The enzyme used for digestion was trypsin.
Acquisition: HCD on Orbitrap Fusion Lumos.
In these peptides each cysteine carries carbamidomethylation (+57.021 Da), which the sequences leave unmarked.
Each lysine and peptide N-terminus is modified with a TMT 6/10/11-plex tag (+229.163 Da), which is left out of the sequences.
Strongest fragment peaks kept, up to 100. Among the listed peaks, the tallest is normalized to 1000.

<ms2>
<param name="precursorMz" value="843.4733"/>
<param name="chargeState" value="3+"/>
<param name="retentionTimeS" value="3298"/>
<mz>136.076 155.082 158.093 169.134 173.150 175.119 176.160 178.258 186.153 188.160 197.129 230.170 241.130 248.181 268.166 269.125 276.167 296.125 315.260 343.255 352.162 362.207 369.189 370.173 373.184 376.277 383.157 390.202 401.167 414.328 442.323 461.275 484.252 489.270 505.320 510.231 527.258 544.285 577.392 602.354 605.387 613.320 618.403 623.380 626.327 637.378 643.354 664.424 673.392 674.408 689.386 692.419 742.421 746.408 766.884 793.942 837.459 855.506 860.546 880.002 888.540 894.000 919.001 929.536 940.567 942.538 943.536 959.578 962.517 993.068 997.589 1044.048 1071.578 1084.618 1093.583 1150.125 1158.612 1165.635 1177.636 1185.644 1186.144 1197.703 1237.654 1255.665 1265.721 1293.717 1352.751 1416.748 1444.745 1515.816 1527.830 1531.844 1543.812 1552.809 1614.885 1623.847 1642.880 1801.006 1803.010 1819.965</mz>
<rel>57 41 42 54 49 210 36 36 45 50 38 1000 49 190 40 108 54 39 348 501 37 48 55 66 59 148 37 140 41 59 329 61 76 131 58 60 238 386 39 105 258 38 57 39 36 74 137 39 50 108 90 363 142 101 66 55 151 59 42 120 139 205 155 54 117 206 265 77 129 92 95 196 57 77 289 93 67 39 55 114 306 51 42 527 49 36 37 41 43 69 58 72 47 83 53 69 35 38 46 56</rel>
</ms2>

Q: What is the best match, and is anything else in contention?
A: IVYSPVAGTRPSESIVVPGNTR
Probability correct: 0.99

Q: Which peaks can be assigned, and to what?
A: [(175.119, "y1 +R"), (276.167, "y2 +T"), (544.285, "y5 +PGN"), (643.354, "y6 +V"), (742.421, "y7 +V"), (855.506, "y8 +I"), (942.538, "y9 +S"), (1071.578, "y10 +E"), (1158.612, "y11 +S"), (1255.665, "y12 +P"), (919.001, "y18++"), (962.517, "y19++ +S"), (1044.048, "y20++ +Y"), (1093.583, "y21++ +V"), (343.255, "b1 +I"), (442.323, "b2 +V"), (605.387, "b3 +Y"), (692.419, "b4 +S"), (888.540, "b6 +PV"), (959.578, "b7 +A"), (637.378, "b10++ +GTR"), (793.942, "b13++ +PSE"), (837.459, "b14++ +S"), (894.000, "b15++ +I"), (943.536, "b16++ +V"), (993.068, "b17++ +V"), (158.093, "y1-NH3"), (373.184, "y3-NH3"), (527.258, "y5-NH3"), (626.327, "y6-NH3"), (1237.654, "y12-H2O"), (1552.809, "y15-NH3"), (1623.847, "y16-NH3"), (1819.965, "y18-NH3"), (674.408, "b4-H2O"), (315.260, "a1"), (414.328, "a2"), (577.392, "a3"), (664.424, "a4"), (860.546, "a6"), (155.082, "internal PG"), (169.134, "internal PV-CO"), (197.129, "internal PV"), (268.166, "internal PVA"), (269.125, "internal PGN"), (370.173, "internal PGNT"), (401.167, "internal PSES"), (613.320, "internal PSESIV"), (136.076, "imm Y"), (230.170, "whole tag")]

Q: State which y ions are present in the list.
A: y1, y2, y5, y6, y7, y8, y9, y10, y11, y12, y18, y19, y20 and y21.

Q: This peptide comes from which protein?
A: Collagen alpha-1(XII) chain (H671_4g11986, A0A061I412), residues 2049 to 2070 (other genes whose proteins hold it: 2).

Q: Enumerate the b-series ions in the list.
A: b1, b2, b3, b4, b6, b7, b10, b13, b14, b15, b16 and b17.